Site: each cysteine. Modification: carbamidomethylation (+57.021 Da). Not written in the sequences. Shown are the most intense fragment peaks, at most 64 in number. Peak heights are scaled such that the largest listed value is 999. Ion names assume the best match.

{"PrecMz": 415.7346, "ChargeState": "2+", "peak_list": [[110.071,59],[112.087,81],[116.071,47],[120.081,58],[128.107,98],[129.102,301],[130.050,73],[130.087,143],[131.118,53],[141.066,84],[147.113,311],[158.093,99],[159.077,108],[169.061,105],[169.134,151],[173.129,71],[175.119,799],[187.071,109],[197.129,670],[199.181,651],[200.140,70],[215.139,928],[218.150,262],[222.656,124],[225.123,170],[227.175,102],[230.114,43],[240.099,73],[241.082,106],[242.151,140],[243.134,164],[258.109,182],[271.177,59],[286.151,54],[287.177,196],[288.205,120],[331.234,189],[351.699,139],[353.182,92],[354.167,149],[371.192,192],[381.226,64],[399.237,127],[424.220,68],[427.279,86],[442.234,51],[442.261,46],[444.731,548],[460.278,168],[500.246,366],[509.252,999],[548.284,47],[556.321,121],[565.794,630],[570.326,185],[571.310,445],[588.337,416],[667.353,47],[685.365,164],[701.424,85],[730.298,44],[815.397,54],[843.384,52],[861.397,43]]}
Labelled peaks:
147.11  y1+ +K
218.15  y2+ +A
331.23  y3+ +L
460.28  y4+ +E
588.34  y5+ +Q
701.42  y6+ +L
130.05  b1+ +(ac)-S
243.13  b2+ +L
371.19  b3+ +Q
129.10  y1-H2O+
130.09  y1-NH3+
200.14  y2-H2O+
570.33  y5-H2O+
571.31  y5-NH3+
225.12  b2-H2O+
353.18  b3-H2O+
354.17  b3-NH3+
215.14  a2+
442.23  int. QELA
Rank 1: (ac)-SLQELAK 0.85
Modified residues: acetylation on the N-terminus
Calculated mass: 829.4545 Da
Mass error: +0.1 ppm
Share of listed intensity explained: 35%
From protein: Laminin subunit alpha-3 (LAMA3, Q16787)
Protein's organism: Homo sapiens
Precursor neutral mass: 829.455 Da

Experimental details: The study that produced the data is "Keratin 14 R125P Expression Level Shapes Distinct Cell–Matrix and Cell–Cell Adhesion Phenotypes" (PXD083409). The sample was obtained from Homo sapiens. Experimental condition: material: integrin adhesion complexes from keratinocytes; time: 72 h culture; extract: DTBP-crosslinked integrin adhesion complex isolation, in-gel trypsin digestion. Protein cleavage by trypsin. Instrument of acquisition: Q Exactive HF.